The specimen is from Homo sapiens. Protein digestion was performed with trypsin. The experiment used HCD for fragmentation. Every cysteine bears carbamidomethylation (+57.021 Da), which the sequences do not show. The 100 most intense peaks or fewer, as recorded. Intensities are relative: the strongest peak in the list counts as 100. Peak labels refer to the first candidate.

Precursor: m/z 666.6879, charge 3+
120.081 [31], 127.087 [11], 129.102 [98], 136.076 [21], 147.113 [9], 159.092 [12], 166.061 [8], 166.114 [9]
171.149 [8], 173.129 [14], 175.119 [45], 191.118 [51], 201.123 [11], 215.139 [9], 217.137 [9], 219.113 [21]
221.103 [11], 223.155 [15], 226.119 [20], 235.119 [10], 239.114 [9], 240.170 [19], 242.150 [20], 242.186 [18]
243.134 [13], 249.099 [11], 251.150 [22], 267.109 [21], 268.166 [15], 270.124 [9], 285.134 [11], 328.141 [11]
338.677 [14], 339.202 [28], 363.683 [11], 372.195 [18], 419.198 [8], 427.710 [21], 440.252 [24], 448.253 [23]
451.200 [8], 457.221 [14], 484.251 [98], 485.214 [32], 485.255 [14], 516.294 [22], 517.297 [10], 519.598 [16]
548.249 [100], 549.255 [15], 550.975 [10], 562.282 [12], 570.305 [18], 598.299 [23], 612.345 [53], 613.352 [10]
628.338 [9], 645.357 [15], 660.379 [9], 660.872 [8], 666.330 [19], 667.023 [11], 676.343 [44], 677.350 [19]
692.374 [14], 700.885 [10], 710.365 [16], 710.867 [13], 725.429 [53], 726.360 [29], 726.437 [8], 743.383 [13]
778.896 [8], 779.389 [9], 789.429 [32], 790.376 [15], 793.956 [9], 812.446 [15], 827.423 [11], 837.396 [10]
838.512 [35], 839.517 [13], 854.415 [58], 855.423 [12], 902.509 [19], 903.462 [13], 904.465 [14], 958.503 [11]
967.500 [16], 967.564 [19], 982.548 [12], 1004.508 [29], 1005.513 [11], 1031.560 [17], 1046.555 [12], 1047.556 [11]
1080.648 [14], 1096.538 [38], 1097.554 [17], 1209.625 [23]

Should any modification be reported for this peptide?
Yes, the following: oxidation on M14.

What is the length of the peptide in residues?
16 amino acid residues.

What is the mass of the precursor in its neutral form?
It is 1997.042 Da, since (m/z − 1.00728) × 3 gives that value.

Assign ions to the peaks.
175.119 (y1) | 451.200 (y3) | 548.249 (y4) | 676.343 (y5) | 338.677 (y5^2) | 789.429 (y6) | 902.509 (y7) | 1031.560 (y8) | 700.885 (y11^2) | 550.975 (y13^3) | 219.113 (b2) | 485.214 (b4) | 598.299 (b5) | 726.360 (b6) | 363.683 (b6^2) | 854.415 (b7) | 427.710 (b7^2) | 967.500 (b8) | 484.251 (b8^2) | 1096.538 (b9) | 1209.625 (b10) | 612.345 (y5-64) | 725.429 (y6-64) | 838.512 (y7-64) | 967.564 (y8-64) | 1080.648 (y9-64) | 628.338 (y10-17^2) | 692.374 (y11-17^2) | 837.396 (b7-17) | 419.198 (b7-17^2) | 903.462 (b15-18^2) | 191.118 (a2) | 457.221 (a4) | 570.305 (a5) | 645.357 (precursor-64^3) | 215.139 (int. LE-28) | 223.155 (int. HL-28) | 239.114 (int. EH-28) | 242.150 (int. LQ) | 242.186 (int. IK) | 243.134 (int. LE) | 249.099 (int. EH-18) | 251.150 (int. HL) | 267.109 (int. EH) | 120.081 (immonium F) | 549.255 (y4 isotope) | 613.352 (y5-64 isotope) | 677.350 (y5 isotope) | 726.437 (y6-64 isotope) | 839.517 (y7-64 isotope) | 855.423 (b7 isotope)

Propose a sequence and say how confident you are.
AFEHLQQLELIKPM(+15.99)ER
ID confidence: 99%